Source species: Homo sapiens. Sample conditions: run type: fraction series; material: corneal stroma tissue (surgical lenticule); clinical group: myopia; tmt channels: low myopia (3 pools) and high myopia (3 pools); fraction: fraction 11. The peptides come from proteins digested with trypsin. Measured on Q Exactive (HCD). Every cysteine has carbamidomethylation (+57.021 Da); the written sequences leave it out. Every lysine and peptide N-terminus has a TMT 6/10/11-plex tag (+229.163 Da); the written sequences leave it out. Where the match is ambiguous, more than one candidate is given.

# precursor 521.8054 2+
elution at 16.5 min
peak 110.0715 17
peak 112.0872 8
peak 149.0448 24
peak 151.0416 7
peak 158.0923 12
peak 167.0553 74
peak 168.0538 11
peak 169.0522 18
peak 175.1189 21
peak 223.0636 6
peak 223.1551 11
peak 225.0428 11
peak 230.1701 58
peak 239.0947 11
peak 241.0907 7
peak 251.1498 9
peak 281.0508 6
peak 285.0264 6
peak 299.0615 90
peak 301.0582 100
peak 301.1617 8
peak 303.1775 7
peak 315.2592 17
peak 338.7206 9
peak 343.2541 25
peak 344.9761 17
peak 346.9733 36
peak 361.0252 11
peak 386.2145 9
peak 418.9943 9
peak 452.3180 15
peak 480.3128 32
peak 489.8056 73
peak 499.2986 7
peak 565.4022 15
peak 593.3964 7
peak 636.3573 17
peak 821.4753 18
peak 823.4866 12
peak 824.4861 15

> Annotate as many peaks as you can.
110.0715 [H immonium]; 112.0872 [R-NH3 immonium]; 158.0923 [y1-NH3]; 175.1189 [y1]; 230.1701 [intact tag]; 303.1775 [y3]; 315.2592 [a1]; 343.2541 [b1]; 386.2145 [y4-CH4SO]; 452.3180 [a2]; 480.3128 [b2]; 489.8056 [prec-CH4SO²⁺]; 499.2986 [y5-CH4SO]; 565.4022 [a3]; 593.3964 [b3]; 636.3573 [y6-CH4SO]

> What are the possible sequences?
LHIM[+15.9949]AGR [high, 95%]

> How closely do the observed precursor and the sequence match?
Using the theoretical m/z of 521.8051, one obtains an error of +0.6 ppm.

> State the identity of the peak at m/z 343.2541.
Identity of m/z 343.2541: b1 - the first residue (L), charge 1+.

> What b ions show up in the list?
b1, b2 and b3.